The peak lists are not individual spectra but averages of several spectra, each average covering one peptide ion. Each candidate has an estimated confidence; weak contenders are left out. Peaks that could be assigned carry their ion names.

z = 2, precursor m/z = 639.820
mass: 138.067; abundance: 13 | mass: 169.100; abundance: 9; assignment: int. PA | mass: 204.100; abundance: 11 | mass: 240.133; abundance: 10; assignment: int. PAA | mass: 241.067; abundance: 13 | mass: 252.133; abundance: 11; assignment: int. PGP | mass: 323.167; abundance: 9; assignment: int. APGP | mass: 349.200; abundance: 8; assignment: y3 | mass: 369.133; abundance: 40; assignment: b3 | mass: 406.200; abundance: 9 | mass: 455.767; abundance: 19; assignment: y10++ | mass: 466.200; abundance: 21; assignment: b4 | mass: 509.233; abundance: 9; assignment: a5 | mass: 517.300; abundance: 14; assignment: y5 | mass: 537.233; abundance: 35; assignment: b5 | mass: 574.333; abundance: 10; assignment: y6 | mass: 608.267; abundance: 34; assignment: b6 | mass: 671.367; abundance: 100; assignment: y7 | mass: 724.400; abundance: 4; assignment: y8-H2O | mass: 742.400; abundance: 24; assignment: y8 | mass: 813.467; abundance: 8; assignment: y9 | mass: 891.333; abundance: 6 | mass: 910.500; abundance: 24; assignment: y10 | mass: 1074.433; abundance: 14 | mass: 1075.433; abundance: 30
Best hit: Q(pyro)EQPAAPGPATTK
P(correct): 99%
Close rivals: n/a
Mods: cyclisation to pyroglutamate on Q1
Elemental formula: C55H87N15O20
Calculated monoisotopic mass: 1277.6252 Da
Share of listed intensity explained: 80%
Backbone bonds with an ion: 7 of 12
Protein match: Cell cycle exit and neuronal differentiation protein 1 (Cend1, Q5FVI4)
Location: 49-61
Organism: Rattus norvegicus
Order not fixed by the main ion series: Q1-Q3, P9-A10, T11-K13

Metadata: The sample under study is from Rattus norvegicus. These are CID spectra.